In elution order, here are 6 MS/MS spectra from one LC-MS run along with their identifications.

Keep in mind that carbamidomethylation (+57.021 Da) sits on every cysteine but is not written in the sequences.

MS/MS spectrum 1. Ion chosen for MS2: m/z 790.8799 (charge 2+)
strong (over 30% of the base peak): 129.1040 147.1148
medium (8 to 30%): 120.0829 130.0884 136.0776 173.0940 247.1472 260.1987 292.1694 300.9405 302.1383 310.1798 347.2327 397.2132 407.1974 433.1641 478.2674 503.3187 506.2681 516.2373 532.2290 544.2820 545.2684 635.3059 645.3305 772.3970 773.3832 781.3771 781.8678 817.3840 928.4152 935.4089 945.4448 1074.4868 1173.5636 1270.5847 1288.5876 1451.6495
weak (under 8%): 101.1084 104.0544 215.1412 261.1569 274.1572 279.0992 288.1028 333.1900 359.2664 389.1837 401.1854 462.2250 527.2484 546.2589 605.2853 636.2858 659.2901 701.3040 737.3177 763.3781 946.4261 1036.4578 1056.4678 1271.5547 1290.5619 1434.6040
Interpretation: KYDVEQGDTFSYK isolated at M+1
Confidence: confident, 99%
PTMs: none | Molecular formula: C71H102N16O25 | Cleavages seen: 11 of 12 | Source protein: Hemolysin family protein (RAK27_03580, A0AAW9JMC5) | Residues whose order the peaks leave open: G7-D8
Assignments: 101.1084 (a1); 120.0829 (F immonium); 129.1040 (y1-H2O); 130.0884 (y1-NH3); 136.0776 (Y immonium); 147.1148 (y1); 274.1572 (b2-H2O); 279.0992 (YD internal); 292.1694 (b2); 310.1798 (y2); 389.1837 (b3-H2O); 397.2132 (y3); 407.1974 (b3); 506.2681 (b4); 544.2820 (y4); 635.3059 (b5); 636.2858 (y11-NH3++); 645.3305 (y5); 763.3781 (b6); 781.3771 (precursor-H2O++); 781.8678 (precursor-NH3++); 817.3840 (y7); 928.4152 (y8-NH3); 945.4448 (y8); 1036.4578 (b9); 1056.4678 (y9-H2O); 1074.4868 (y9); 1173.5636 (y10); 1270.5847 (b11); 1271.5547 (y11-NH3); 1288.5876 (y11); 1451.6495 (y12)

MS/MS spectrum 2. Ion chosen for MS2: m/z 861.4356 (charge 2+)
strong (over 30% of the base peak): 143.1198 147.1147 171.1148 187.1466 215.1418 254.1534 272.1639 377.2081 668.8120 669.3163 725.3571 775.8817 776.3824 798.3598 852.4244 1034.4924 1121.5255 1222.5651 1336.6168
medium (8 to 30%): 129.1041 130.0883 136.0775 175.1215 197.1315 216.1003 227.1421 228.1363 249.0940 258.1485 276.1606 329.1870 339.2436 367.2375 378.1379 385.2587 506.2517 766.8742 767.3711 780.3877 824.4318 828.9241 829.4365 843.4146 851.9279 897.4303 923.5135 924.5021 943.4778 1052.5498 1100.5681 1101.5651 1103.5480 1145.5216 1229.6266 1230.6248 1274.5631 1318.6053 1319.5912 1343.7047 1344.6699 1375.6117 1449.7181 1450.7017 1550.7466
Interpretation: GITINTSHVEYETEK isolated at M+1
Confidence: confident, 99%
PTMs: none | Molecular formula: C74H117N19O28 | Cleavages seen: 13 of 14 | Source protein: Elongation factor Tu (tuf, A0AAW9K4R7) | Residues whose order the peaks leave open: G1-I2
Assignments: 129.1041 (y1-H2O); 130.0883 (y1-NH3); 136.0775 (Y immonium); 143.1198 (a2); 147.1147 (y1); 171.1148 (b2); 187.1466 (IT-CO internal); 197.1315 (IT-H2O internal); 215.1418 (IT internal); 216.1003 (NT internal); 228.1363 (IN internal); 254.1534 (b3-H2O); 258.1485 (y2-H2O); 272.1639 (b3); 276.1606 (y2); 329.1870 (TIN internal); 367.2375 (b4-H2O); 377.2081 (y3); 506.2517 (y4); 668.8120 (y11++); 669.3163 (y5); 725.3571 (y12++); 766.8742 (y13-H2O++); 767.3711 (y13-NH3++); 775.8817 (y13++); 776.3824 (y13++ isotope); 798.3598 (y6); 824.4318 (b8); 851.9279 (precursor-H2O++); 852.4244 (precursor-NH3++); 897.4303 (y7); 923.5135 (b9); 1034.4924 (y8); 1052.5498 (b10); 1121.5255 (y9); 1222.5651 (y10); 1318.6053 (y11-H2O); 1319.5912 (y11-NH3); 1336.6168 (y11); 1344.6699 (b12); 1550.7466 (y13)

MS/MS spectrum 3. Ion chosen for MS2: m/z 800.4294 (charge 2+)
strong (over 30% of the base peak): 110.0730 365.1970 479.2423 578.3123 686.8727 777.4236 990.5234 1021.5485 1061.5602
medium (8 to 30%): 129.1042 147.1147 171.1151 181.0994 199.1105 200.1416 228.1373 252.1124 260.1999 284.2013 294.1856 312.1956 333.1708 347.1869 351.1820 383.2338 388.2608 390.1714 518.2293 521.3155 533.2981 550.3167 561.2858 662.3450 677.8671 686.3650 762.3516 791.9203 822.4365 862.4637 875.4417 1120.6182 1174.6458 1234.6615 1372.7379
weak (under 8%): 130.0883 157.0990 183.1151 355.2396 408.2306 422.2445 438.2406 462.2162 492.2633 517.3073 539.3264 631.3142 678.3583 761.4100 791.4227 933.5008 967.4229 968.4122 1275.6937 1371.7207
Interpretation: NIHNVPFPYEQIK isolated at M+1
Confidence: confident, 99%
PTMs: none | Molecular formula: C75H111N19O20 | Cleavages seen: 9 of 12 | Source protein: 6-phospho-beta-glucosidase (RAK27_10785, A0AAW9JV47) | Residues whose order the peaks leave open: N1-I2, P6-F7, P8-Y9
Assignments: 110.0730 (H immonium); 129.1042 (y1-H2O); 130.0883 (y1-NH3); 147.1147 (y1); 200.1416 (a2); 228.1373 (b2); 252.1124 (HN internal); 260.1999 (y2); 347.1869 (b3-H2O); 351.1820 (HNV internal); 365.1970 (b3); 388.2608 (y3); 390.1714 (PYE internal); 462.2162 (b4-NH3); 479.2423 (b4); 517.3073 (y4); 518.2293 (PYEQ internal); 550.3167 (a5); 561.2858 (b5-NH3); 578.3123 (b5); 631.3142 (PYEQI internal); 686.3650 (y11++); 686.8727 (y11++ isotope); 762.3516 (PFPYEQ internal); 777.4236 (y6); 791.4227 (precursor-NH3++); 791.9203 (precursor-NH3++ isotope); 822.4365 (b7); 1021.5485 (y8); 1120.6182 (y9); 1234.6615 (y10); 1371.7207 (y11)

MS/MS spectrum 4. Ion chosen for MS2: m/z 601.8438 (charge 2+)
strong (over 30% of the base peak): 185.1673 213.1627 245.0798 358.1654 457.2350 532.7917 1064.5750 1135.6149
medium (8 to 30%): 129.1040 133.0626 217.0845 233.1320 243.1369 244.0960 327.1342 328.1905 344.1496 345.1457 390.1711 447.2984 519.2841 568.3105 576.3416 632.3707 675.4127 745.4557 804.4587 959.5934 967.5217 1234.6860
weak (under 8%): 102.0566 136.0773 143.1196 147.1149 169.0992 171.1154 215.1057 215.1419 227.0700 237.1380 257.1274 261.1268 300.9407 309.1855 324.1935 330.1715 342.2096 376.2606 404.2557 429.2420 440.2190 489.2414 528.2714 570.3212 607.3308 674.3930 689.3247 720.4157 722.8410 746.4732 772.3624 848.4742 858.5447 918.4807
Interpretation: DQTILIN(deam)GLSK
Confidence: fairly confident, 90%
PTMs: deamidation on N7 | Molecular formula: C52H91N13O19 | Cleavages seen: 7 of 10 | Residues whose order the peaks leave open: D1-Q2, G8-S10
Assignments: 129.1040 (y1-H2O); 147.1149 (y1); 227.0700 (b2-NH3); 244.0960 (b2); 327.1342 (b3-H2O); 345.1457 (b3); 404.2557 (y4); 440.2190 (b4-H2O); 519.2841 (y5); 632.3707 (y6); 745.4557 (y7); 858.5447 (y8); 959.5934 (y9)

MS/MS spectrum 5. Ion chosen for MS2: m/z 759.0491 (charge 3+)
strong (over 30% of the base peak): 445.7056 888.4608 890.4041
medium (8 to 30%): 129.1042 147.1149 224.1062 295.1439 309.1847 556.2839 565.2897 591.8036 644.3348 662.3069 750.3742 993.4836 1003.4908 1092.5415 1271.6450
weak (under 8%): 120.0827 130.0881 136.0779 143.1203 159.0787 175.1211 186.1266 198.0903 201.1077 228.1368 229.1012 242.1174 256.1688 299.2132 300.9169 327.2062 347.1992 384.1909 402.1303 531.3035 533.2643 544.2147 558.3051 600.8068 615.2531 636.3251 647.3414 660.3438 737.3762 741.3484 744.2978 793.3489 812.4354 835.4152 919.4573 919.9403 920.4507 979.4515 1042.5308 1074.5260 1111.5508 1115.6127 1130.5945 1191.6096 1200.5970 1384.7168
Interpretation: KGMTIEVEPGSAAIPMEADAEK isolated at M+1
Confidence: confident, 99%
PTMs: none | Molecular formula: C96H160N24O35S2 | Cleavages seen: 14 of 21 | Source protein: histidine kinase (RAK27_15075, A0AAW9JXG8) | Residues whose order the peaks leave open: K1-G2, M3-I5, V7-E8, P9-G10, A18-D19, A20-E21
Assignments: 129.1042 (y1-H2O); 130.0881 (y1-NH3); 147.1149 (y1); 159.0787 (SA internal); 186.1266 (b2); 201.1077 (PM-CO internal); 224.1062 (PGS-H2O internal); 229.1012 (PM internal); 242.1174 (PGS internal); 256.1688 (AAI internal); 347.1992 (y3); 384.1909 (PGSAA internal); 445.7056 (y8++); 531.3035 (b5); 533.2643 (y5); 544.2147 (PMEAD internal); 556.2839 (b11-H2O++); 565.2897 (b11++); 591.8036 (b12-H2O++); 600.8068 (b12++); 615.2531 (PMEADA internal); 636.3251 (b13++); 660.3438 (b6); 662.3069 (y6); 793.3489 (y7); 888.4608 (b8); 890.4041 (y8); 920.4507 (y18-NH3++); 1003.4908 (y9); 1042.5308 (b10); 1074.5260 (y10); 1111.5508 (b11-H2O); 1200.5970 (b12); 1271.6450 (b13); 1384.7168 (b14)

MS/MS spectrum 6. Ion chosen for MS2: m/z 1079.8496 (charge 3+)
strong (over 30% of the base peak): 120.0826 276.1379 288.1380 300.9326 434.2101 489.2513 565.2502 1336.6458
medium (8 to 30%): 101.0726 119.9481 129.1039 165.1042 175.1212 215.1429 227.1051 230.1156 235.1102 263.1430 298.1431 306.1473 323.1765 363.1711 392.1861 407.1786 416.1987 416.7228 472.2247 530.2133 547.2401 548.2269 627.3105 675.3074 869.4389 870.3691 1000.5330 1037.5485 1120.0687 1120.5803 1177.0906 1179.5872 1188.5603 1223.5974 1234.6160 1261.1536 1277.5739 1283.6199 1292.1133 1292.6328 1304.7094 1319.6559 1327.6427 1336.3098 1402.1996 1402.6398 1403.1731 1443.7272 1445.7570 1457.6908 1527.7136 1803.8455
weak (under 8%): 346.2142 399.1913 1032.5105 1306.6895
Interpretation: ASFQMPEATLDEIYIHLTKEEDQLNDDA isolated at M+1
Confidence: fairly confident, 90%
PTMs: none | Molecular formula: C140H214N34O52S | Cleavages seen: 10 of 27 | Source protein: ABC transporter ATP-binding protein (RAK27_15620, A0AAW9K777) | Residues whose order the peaks leave open: A1-F3, P6-E7, A8-I13, Y14-I15, H16-L17, T18-D22, N25-A28
Assignments: 101.0726 (Q immonium); 120.0826 (F immonium); 288.1380 (b3-H2O); 298.1431 (PEA internal); 306.1473 (b3); 363.1711 (SFQ internal); 399.1913 (PEAT internal); 407.1786 (FQM internal); 416.1987 (b4-H2O); 434.2101 (b4); 530.2133 (y5-NH3); 547.2401 (y5); 548.2269 (b5-NH3); 565.2502 (b5); 675.3074 (y6); 1179.5872 (y20-NH3++); 1223.5974 (y21++); 1277.5739 (y11); 1327.6427 (y23-H2O++); 1336.6458 (y23++); 1402.1996 (b24++); 1457.6908 (y25-NH3++); 1527.7136 (y13); 1803.8455 (y15)

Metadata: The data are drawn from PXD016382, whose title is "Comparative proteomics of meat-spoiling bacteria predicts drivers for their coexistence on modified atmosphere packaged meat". Recorded for this sample: material: bacterial cells; medium: meat simulation medium; time: exponential growth phase. Enzyme: trypsin. Measured on Q Exactive HF-X (HCD).